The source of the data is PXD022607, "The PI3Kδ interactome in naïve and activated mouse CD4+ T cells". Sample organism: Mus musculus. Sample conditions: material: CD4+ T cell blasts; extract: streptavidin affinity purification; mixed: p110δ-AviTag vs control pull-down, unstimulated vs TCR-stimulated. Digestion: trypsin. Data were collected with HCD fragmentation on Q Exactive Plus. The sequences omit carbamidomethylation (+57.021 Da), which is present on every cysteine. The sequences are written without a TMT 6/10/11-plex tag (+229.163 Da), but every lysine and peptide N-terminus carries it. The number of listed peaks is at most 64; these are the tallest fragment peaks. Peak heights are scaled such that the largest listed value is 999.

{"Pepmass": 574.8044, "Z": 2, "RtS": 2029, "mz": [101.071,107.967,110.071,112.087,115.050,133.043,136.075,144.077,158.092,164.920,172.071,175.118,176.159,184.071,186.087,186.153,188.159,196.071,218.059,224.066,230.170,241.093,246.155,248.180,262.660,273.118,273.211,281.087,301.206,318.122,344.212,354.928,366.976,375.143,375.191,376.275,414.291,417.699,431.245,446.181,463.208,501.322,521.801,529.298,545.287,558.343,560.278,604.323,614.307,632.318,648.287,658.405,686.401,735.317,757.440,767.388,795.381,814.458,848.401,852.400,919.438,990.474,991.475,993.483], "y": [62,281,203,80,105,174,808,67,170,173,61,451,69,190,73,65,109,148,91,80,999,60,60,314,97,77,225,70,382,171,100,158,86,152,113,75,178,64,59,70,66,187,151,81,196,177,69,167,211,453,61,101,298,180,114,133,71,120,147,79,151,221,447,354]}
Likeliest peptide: ALSGQAGCR
Estimated probability: 0.99
Runners-up: none found
Modified residues: only the fixed ones; Molecular formula: C43[13C]4H82N15[15N]O15S; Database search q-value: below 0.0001; Taxon: Mus musculus; Observed mass: 1147.594 Da; Order taken from the database: none
What each peak is:
  101.071 immonium Q
  112.087 immonium R-NH3
  133.043 immonium C(cam)
  158.092 y1-NH3
  175.118 y1
  230.170 whole tag
  273.118 internal-SGQ
  273.211 a1
  301.206 b1
  318.122 y2-NH3
  375.143 y3-NH3
  414.291 b2
  446.181 y4-NH3
  463.208 y4
  501.322 b3
  558.343 b4
  648.287 y6
  658.405 a5
  686.401 b5
  735.317 y7
  757.440 b6
  814.458 b7
  848.401 y8